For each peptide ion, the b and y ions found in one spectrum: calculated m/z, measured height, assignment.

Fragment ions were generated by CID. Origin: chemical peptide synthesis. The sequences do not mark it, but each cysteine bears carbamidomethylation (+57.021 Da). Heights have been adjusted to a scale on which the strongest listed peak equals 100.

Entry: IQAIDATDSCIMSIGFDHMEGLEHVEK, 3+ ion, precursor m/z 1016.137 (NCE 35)
313.187 4 b3
426.271 2 b4
541.298 2 b5
604.790 2 y10(2+)
764.348 5 y13(2+)
811.431 2 y7
828.410 2 b8
864.406 4 y15(2+)
929.927 6 y16(2+)
940.473 1 y8
986.469 2 y17(2+)
1066.484 4 y18(2+)
1110.000 18 y19(2+)
1167.514 19 y20(2+)
1208.573 4 y10
1218.037 32 y21(2+)
1253.556 27 y22(2+)
1311.069 77 y23(2+)
1367.611 35 y24(2+)
1403.130 100 y25(2+)
1450.649 1 b26(2+)
1527.690 2 y13

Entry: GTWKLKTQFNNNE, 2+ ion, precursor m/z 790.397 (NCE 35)
262.103 2 y2
345.156 2 b3
357.719 1 b6(2+)
376.146 6 y3
408.242 2 b7(2+)
472.272 5 b8(2+)
473.251 14 b4
490.189 11 y4
545.806 4 b9(2+)
554.275 4 y9(2+)
586.335 38 b5
602.827 12 b10(2+)
618.323 15 y10(2+)
637.258 28 y5
659.849 26 b11(2+)
711.362 27 y11(2+)
714.430 31 b6
716.870 100 b12(2+)
761.886 12 y12(2+)
765.316 16 y6
815.477 11 b7
866.364 32 y7
943.536 27 b8
994.459 32 y8
1090.604 37 b9
1107.543 43 y9
1204.647 11 b10
1235.638 7 y10
1318.690 6 b11
1432.733 1 b12

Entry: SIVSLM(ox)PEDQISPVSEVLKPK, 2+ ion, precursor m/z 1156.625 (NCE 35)
372.261 5 y3
485.345 5 y4
584.413 8 y5
647.343 8 b6
713.456 5 y6
800.488 10 y7
833.457 27 y15(2+)
906.974 18 y16(2+)
963.516 8 y17(2+)
988.466 8 b9
996.609 30 y9
1007.032 30 y18(2+)
1035.045 2 b19(2+)
1056.567 20 y19(2+)
1083.641 50 y10
1113.109 5 y20(2+)
1116.524 10 b10
1196.725 15 y11
1229.608 10 b11
1316.640 5 b12
1324.783 32 y12
1439.810 12 y13
1512.761 2 b14
1665.906 100 y15
1812.941 10 y16
1827.904 2 b17
1940.989 5 b18

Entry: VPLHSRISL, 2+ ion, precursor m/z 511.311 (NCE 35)
197.128 8 b2
219.134 5 y2
244.663 8 y4(2+)
310.213 5 b3
332.218 4 y3
345.706 4 b6(2+)
356.709 65 y6(2+)
402.248 13 b7(2+)
413.251 31 y7(2+)
445.764 46 b8(2+)
447.271 13 b4
461.777 100 y8(2+)
488.319 25 y4
534.303 1 b5
575.351 34 y5
690.405 6 b6
712.410 35 y6
803.489 4 b7
825.494 20 y7
890.521 6 b8
922.547 5 y8

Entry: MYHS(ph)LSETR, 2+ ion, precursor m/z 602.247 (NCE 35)
175.119 100 y1
276.167 43 y2
295.111 33 b2
300.088 3 b4(2+)
386.665 6 y6(2+)
400.146 1 b6(2+)
405.209 13 y3
432.170 63 b3
455.195 99 y7(2+)
464.667 3 b7(2+)
492.241 6 y4
515.191 3 b8(2+)
536.727 17 y8(2+)
772.324 48 y6
799.284 2 b6
909.383 19 y7
928.327 12 b7
1029.375 6 b8
1072.446 2 y8

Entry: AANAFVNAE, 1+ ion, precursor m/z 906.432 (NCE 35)
328.162 1 b4
333.140 3 y3
432.209 10 y4
475.230 19 b5
574.298 45 b6
579.277 10 y5
650.314 4 y6
688.341 25 b7
759.378 100 b8
764.357 10 y7

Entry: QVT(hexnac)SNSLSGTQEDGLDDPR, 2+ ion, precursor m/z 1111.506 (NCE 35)
387.199 10 y3
502.226 18 y4
532.261 3 b3
601.768 1 y11(2+)
615.310 8 y5
672.331 42 y6
745.342 1 y14(2+)
787.358 27 y7
802.363 8 y15(2+)
820.368 2 b6
845.879 8 y16(2+)
916.401 27 y8
997.943 2 y17(2+)
1020.484 1 b8
1044.459 30 y9
1047.477 5 y18(2+)
1077.506 3 b9
1145.507 15 y10
1202.528 62 y11
1289.560 100 y12
1402.645 16 y13
1435.655 2 b12
1489.677 19 y14
1550.682 8 b13
1603.719 8 y15
1690.751 7 y16
1720.787 2 b15
1835.814 5 b16
1950.841 23 b17

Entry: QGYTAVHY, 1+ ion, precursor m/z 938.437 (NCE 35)
319.140 27 y2
418.208 6 y3
489.246 3 y4
521.235 1 b5
590.293 4 y5
620.304 7 b6
753.357 4 y6
757.363 100 b7
810.378 1 y7

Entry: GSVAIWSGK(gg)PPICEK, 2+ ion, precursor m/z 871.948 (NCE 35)
315.166 3 b4
428.250 5 b5
436.186 8 y3
565.287 2 y9(2+)
597.817 4 b11(2+)
614.330 5 b6
646.323 3 y5
654.359 1 b12(2+)
658.327 3 y10(2+)
701.362 4 b7
714.869 6 y11(2+)
734.374 1 b13(2+)
743.376 100 y6
750.387 6 y12(2+)
758.383 5 b8
798.896 3 b14(2+)
799.922 3 y13(2+)
843.438 3 y14(2+)
985.514 7 y7
1000.521 57 b9
1042.535 18 y8
1097.574 2 b10
1129.567 20 y9
1307.711 7 b12
1315.646 22 y10
1428.730 2 y11
1467.741 2 b13

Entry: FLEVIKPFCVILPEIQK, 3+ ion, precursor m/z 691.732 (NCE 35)
261.160 12 b2
307.679 2 y5(2+)
364.221 3 y6(2+)
390.202 8 b3
414.255 1 b7(2+)
420.763 4 y7(2+)
470.297 4 y8(2+)
489.271 13 b4
550.313 2 y9(2+)
567.804 9 b9(2+)
602.355 33 b5
614.351 90 y5
617.339 32 b10(2+)
623.847 1 y10(2+)
672.373 5 y11(2+)
673.881 25 b11(2+)
727.435 42 y6
730.450 34 b6
736.421 15 y12(2+)
792.963 37 y13(2+)
840.519 30 y7
842.497 30 y14(2+)
843.470 13 b14(2+)
900.012 2 b15(2+)
907.018 100 y15(2+)
939.587 8 y8
964.042 6 b16(2+)
974.571 2 b8
1134.602 4 b9
1233.670 11 b10
1346.754 4 b11
1459.838 1 b12

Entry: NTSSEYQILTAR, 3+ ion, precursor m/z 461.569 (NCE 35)
175.119 18 y1
216.098 61 b2
230.648 11 y4(2+)
246.156 13 y2
287.190 21 y5(2+)
303.130 5 b3
347.204 66 y3
351.219 16 y6(2+)
390.162 8 b4
432.751 21 y7(2+)
497.272 11 y8(2+)
519.205 53 b5
540.788 24 y9(2+)
573.372 100 y5
584.304 89 y10(2+)
634.828 5 y11(2+)
682.268 26 b6
701.430 5 y6
810.326 89 b7
923.411 18 b8

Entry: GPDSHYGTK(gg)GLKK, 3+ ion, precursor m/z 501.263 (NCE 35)
147.113 2 y1
155.081 5 b2
270.108 11 b3
275.208 3 y2
329.135 2 b6(2+)
344.229 5 y5(2+)
357.140 5 b4
388.292 3 y3
394.753 5 y6(2+)
423.264 12 y7(2+)
445.313 14 y4
494.199 14 b5
504.795 3 y8(2+)
529.239 8 b9(2+)
557.749 3 b10(2+)
573.325 25 y9(2+)
614.291 11 b11(2+)
616.841 56 y10(2+)
657.263 11 b6
674.354 100 y11(2+)
678.339 19 b12(2+)
687.451 22 y5
714.284 5 b7
722.881 6 y12(2+)
788.499 2 y6
815.332 3 b8
845.520 5 y7
1008.584 2 y8
1227.575 5 b11

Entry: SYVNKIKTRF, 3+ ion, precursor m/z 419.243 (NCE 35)
251.103 6 b2
396.758 2 y6(2+)
453.780 11 y7(2+)
503.314 100 y8(2+)
545.822 3 b9(2+)
551.330 2 y4
584.846 7 y9(2+)
664.414 1 y5

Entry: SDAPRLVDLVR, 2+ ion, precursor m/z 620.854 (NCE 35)
387.271 27 y3
484.306 4 y8(2+)
502.298 2 y4
519.825 100 y9(2+)
601.367 2 y5
714.451 3 y6
854.437 26 b8
967.521 3 b9
1066.589 5 b10